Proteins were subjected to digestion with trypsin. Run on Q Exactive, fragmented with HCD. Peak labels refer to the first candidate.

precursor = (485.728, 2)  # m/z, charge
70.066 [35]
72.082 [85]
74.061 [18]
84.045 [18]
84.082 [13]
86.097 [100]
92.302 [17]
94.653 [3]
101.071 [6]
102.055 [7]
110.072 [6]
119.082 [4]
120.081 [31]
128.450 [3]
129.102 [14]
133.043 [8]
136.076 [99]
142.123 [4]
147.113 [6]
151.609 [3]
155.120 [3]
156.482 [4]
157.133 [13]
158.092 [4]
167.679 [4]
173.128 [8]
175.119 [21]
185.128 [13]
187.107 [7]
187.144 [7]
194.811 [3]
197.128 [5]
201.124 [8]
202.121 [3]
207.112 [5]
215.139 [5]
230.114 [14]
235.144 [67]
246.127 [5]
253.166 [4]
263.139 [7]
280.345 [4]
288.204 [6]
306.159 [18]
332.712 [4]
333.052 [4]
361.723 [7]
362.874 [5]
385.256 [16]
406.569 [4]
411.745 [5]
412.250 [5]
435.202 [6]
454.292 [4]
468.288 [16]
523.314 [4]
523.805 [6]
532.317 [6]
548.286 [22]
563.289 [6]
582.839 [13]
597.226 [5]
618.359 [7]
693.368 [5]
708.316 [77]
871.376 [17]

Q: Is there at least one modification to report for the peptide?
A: Yes, as follows: carbamidomethylation on C3.

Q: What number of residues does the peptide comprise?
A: It contains 7 residues.

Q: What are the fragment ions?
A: 175.119 is y1, 306.159 is y2, 435.202 is y3, 548.286 is y4, 708.316 is y5, 871.376 is y6, 263.139 is b2, 158.092 is y1-17, 235.144 is a2, 72.082 is imm(V), 84.045 is imm(E-18), 86.097 is imm(L/I), 102.055 is imm(E), 133.043 is imm(C(cam)), 136.076 is imm(Y)

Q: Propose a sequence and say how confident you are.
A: VYC(+57.02)LEMR
Estimated confidence: 99%

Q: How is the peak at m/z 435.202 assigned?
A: The peak at m/z 435.202 comes from y3, that is, the last 3 residues (EMR), charge 1+.

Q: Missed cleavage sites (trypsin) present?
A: No missed sites.

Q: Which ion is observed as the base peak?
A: m/z 86.097: imm(L/I), the immonium ion of leucine or isoleucine.